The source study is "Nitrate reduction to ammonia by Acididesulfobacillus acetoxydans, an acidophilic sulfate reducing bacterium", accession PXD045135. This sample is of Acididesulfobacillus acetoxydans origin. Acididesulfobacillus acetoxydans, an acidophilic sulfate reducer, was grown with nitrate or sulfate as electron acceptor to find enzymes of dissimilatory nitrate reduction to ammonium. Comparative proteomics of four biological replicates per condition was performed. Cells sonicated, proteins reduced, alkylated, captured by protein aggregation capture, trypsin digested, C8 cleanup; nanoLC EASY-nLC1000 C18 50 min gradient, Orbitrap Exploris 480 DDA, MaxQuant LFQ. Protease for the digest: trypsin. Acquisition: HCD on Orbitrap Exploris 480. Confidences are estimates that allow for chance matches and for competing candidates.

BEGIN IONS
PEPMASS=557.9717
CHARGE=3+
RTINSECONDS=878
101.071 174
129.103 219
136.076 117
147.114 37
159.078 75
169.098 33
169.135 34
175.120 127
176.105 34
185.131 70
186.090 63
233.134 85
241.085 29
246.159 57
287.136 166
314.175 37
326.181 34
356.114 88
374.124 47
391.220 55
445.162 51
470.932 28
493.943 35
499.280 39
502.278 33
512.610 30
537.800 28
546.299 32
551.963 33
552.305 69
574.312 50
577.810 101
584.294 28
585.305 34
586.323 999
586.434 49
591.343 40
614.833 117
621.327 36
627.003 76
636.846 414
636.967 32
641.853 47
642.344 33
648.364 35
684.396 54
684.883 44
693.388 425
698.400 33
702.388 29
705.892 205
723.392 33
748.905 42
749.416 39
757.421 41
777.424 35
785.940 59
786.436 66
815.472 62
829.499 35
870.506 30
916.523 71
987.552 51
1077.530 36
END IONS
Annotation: 101.071 imm. Q; 136.076 imm. Y; 159.078 b2+; 169.098 int PA; 175.120 y1+; 186.090 int GQ; 287.136 b3+; 502.278 y8++; 537.800 y9++; 551.963 parent-H2O+++; 552.305 parent-NH3+++; 574.312 y4-NH3+; 577.810 y10-NH3++; 586.323 y10++; 591.343 y4+; 636.846 y11++; 684.883 y12-NH3++; 693.388 y12++; 748.905 y13-NH3++; 757.421 y13++; 777.424 y14-NH3++; 785.940 y14++; 786.436 y14++ isotope
Proposed sequence: TGQLTPAGNQIPYRR
Posterior probability: 0.99
Theoretical neutral mass: 1670.8853 Da | Intensity explained: 59% | Cleavages seen: 9 of 14 | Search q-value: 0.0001 | Precursor neutral mass: 1670.893 Da | Residues the ladder does not order: G8-I11, P12-R14